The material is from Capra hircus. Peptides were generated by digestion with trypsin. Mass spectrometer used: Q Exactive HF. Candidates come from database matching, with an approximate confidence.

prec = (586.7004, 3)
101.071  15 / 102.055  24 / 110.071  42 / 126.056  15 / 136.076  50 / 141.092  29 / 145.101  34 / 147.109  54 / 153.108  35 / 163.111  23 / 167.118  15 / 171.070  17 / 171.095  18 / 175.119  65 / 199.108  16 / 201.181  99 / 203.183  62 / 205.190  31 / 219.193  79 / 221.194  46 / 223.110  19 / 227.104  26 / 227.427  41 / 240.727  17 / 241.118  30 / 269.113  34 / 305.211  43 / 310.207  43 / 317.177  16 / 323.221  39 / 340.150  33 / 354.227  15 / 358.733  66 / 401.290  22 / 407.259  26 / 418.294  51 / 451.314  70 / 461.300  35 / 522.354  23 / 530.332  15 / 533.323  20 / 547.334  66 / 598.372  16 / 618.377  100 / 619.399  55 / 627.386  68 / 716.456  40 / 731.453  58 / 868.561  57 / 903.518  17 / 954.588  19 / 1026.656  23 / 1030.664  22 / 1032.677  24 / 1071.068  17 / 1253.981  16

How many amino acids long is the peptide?
It contains 11 residues.

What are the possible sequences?
[+304.2054]-LEAIITPPPAK[+304.2054] (confidence 99%)

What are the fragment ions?
  451.314 y1
  522.354 y2
  619.399 y3
  310.207 y3++
  716.456 y4
  358.733 y4++
  407.259 y5++
  418.294 b1
  547.334 b2
  618.377 b3
  731.453 b4
  102.055 imm. E
  305.211 cleaved tag

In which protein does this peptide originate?
Macro domain-containing protein (A0A8C2PBF3), residues 124 to 134 (other genes whose proteins hold it: 6).

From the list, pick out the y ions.
y1, y2, y3, y4 and y5.

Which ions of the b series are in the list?
b1, b2, b3 and b4.